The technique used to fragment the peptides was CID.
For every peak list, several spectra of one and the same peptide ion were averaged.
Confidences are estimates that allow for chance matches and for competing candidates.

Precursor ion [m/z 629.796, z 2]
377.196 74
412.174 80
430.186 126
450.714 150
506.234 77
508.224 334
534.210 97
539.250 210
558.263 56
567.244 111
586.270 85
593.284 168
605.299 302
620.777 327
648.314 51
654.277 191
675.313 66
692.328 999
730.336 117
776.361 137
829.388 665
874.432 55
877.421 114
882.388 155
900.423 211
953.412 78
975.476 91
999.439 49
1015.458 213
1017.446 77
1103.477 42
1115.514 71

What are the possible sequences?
{"SGVDAHSVEAMR": 0.99}

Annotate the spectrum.
692.328 y6
829.388 y7
508.224 y9++
620.777 parent-H2O++
605.299 y5
1015.458 y9
900.423 y8
539.250 a6
654.277 b7
882.388 b9
450.714 y8++
430.186 b5
567.244 b6
586.270 y11++
412.174 b5-H2O
953.412 b10
506.234 y4
377.196 y3
675.313 y6-NH3

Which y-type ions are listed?
y3, y4, y5, y6, y7, y8, y9 and y11.